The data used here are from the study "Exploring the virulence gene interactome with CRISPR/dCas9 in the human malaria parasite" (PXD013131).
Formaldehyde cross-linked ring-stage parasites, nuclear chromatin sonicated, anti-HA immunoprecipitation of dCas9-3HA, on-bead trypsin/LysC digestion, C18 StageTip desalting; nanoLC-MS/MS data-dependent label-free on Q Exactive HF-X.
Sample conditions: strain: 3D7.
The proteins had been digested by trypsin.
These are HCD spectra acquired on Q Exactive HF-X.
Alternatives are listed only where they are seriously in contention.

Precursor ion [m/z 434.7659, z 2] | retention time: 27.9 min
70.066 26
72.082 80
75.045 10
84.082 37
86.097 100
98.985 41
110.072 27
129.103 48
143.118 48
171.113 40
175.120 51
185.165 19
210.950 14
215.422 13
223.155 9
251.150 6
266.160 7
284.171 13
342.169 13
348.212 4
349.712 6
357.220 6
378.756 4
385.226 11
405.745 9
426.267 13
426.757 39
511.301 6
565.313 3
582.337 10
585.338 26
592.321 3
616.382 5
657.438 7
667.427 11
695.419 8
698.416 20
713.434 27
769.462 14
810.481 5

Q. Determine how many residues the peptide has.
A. Residue count: 8.

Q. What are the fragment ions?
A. 284.171 is y2 +HK, 385.226 is y3 +T, 585.338 is y5 +SL, 698.416 is y6 +L, 349.712 is y6++, 769.462 is y7 +A, 171.113 is b2 +VA, 129.103 is y1-H2O, 266.160 is y2-H2O, 143.118 is a2, 72.082 is immonium V, 84.082 is immonium K-NH3, 86.097 is immonium L/I, 110.072 is immonium H

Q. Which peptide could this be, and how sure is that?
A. {"VALSLTHK": "99%"}

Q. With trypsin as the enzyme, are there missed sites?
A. No.

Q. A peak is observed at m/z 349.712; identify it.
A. m/z 349.712 corresponds to y6++, i.e. the last 6 residues (LSLTHK), charge 2+.

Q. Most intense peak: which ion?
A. The annotation at m/z 86.097 is immonium L/I, which stands for the immonium ion of leucine or isoleucine.